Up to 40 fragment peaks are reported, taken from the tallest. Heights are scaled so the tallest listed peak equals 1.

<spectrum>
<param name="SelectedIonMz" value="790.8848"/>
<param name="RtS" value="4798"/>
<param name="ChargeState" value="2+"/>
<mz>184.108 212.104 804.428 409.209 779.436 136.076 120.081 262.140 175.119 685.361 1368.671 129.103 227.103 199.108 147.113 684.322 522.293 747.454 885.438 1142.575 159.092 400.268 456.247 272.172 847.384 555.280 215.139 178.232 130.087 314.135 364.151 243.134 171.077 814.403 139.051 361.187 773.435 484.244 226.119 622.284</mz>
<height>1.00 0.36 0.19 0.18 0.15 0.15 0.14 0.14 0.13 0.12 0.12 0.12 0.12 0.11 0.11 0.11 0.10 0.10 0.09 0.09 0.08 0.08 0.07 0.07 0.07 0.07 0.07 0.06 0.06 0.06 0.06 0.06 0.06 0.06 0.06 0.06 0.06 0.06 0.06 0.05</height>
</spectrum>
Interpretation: LENSGFEPGAFDGLK
Confidence: possible, 60%
Close rivals: none of these, possible, 40%
Ion assignments:
m/z 120.081: immonium F
m/z 129.103: y1-18
m/z 130.087: y1-17
m/z 147.113: y1
m/z 215.139: a2
m/z 243.134: b2
m/z 804.428: y8

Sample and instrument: Sample species: Homo sapiens. Sample details: material: nucleus pulposus; treatment: ex vivo explant culture with heavy arginine and lysine in hypoxia (1% oxygen); time: 7 days; medium: arginine- and lysine-free alpha-MEM with 10% dialysed FBS, Arg6 and Lys4. Digestion: trypsin. Mass spectrometer: Orbitrap Fusion Lumos. Fragmentation method: HCD.